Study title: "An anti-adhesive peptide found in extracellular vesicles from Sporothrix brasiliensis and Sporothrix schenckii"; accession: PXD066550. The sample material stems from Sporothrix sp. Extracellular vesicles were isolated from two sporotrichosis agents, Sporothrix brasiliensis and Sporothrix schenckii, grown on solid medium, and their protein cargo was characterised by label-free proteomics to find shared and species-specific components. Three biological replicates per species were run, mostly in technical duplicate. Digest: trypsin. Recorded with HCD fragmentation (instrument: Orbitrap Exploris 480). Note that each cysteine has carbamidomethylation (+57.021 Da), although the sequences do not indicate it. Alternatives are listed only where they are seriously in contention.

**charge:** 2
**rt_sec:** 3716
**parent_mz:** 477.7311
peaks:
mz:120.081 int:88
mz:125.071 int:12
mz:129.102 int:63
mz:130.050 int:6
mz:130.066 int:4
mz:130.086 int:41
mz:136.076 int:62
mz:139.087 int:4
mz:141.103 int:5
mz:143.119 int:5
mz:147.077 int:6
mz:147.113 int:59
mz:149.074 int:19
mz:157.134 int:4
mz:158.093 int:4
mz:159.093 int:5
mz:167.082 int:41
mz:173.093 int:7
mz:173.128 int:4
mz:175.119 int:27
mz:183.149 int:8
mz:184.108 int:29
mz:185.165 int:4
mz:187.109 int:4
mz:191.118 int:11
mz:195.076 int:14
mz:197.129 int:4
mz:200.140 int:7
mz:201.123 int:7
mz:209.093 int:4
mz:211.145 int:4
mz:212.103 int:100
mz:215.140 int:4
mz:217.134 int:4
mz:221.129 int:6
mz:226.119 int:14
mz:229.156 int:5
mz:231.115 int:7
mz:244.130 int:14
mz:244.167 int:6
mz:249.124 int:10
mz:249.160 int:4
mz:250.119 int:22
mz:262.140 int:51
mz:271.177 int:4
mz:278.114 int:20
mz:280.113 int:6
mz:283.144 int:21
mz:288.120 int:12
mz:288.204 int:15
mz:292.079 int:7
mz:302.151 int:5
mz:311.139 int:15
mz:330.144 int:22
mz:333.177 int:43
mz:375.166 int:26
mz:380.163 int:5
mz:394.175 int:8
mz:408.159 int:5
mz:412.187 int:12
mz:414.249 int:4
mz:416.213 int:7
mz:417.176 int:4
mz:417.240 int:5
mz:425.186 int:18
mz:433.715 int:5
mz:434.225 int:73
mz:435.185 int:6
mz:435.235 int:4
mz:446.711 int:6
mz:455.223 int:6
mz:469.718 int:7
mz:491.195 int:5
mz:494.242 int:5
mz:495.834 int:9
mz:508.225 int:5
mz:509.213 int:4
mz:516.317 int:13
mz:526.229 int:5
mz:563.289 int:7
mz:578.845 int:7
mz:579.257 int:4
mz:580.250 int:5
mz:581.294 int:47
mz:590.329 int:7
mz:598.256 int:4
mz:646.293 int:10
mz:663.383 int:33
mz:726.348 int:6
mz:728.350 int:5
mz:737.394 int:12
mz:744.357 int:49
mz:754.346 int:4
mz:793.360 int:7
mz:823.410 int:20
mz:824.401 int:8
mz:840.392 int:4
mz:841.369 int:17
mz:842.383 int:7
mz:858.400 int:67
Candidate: MCFVELR (confidence 90%)
Elemental formula: C41H67N11O11S2
Theoretical neutral mass: 953.4463 Da
Explained intensity: 14%
Bond coverage: 5 of 6
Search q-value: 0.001
Order not shown by the fragments: V4-E5
Assigned peaks:
175.119	y1
288.204	y2
516.317	y4
663.383	y5
823.410	y6
292.079	b2
158.093	y1-NH3
271.177	y2-NH3
120.081	imm(F)